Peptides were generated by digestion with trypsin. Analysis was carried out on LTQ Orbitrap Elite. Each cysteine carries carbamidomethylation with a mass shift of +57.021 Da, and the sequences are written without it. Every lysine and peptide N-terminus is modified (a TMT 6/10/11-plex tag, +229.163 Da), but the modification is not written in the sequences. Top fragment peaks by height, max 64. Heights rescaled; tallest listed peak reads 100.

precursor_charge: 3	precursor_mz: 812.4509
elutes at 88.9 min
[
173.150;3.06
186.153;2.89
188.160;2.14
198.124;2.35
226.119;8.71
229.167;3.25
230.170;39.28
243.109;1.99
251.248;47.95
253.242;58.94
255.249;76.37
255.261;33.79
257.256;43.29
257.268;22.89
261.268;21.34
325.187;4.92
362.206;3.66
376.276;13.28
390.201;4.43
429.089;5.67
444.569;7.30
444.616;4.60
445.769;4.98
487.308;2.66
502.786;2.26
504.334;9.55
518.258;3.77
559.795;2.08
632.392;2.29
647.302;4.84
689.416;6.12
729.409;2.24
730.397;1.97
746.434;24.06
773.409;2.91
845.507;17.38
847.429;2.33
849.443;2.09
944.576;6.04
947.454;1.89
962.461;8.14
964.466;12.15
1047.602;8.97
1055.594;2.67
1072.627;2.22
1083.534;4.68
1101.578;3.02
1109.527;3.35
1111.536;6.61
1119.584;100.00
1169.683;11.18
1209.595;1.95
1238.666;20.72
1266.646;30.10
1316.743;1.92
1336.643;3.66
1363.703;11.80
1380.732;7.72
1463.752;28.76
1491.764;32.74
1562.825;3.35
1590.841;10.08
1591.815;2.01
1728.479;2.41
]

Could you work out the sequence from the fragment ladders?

Since the precursor at m/z 812.4509 has charge 3+, its neutral mass is 2434.331 Da.

y ions, from the C-terminus, starting at water plus a proton (19.018):
y1 376.276: +357.258 = K(+229.16)
y2 504.334: +128.058 = Q
y3 632.392: +128.058 = Q
y4 689.416: +57.024 = G
y5 746.434: +57.018 = G
y6 845.507: +99.073 = V
y7 944.576: +99.069 = V
y8 1072.627: +128.051 = Q
y9 1169.683: +97.056 = P
y10 1316.743: +147.060 = F
From: last y ion; to: whole peptide (MH+); difference: 1118.60 = a stretch that the mass alone does not identify

From a start of one proton (1.007), the b ions read from the N-terminal end:
b1 390.201: +389.194 = C(+57.02) with the terminal +229.16
b2 518.258: +128.057 = Q
b3 647.302: +129.044 = E
b5 1119.584: +472.282 = a gap, perhaps D + K(+229.16)
b6 1266.646: +147.062 = F
b7 1363.703: +97.057 = P
b8 1491.764: +128.061 = Q
b9 1590.841: +99.077 = V

That gives CQE<gap 472.282>FPQVVGGQQK; these steps do not settle the rest.

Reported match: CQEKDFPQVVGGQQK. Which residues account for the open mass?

472.282 = K[TMT6plex]D (calculated 472.285)
Total: 2434.325 Da calculated, 2434.331 Da from the precursor.

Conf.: very strong
Peak identities: tag ion = 230.170; int. GGQ = 243.109; int. PQV = 325.187; a1 = 362.206; y1 = 376.276; b1 = 390.201; y2-NH3 = 487.308; b4++ = 502.786; y2 = 504.334; b2 = 518.258; y3 = 632.392; b3 = 647.302; y4 = 689.416; y5-NH3 = 729.409; int. QEKD = 730.397; y5 = 746.434; y6 = 845.507; y7 = 944.576; y8-NH3 = 1055.594; y8 = 1072.627; b5-H2O = 1101.578; b5 = 1119.584; y9 = 1169.683; a6 = 1238.666; b6 = 1266.646; y10 = 1316.743; b7 = 1363.703; b8 = 1491.764; b9 = 1590.841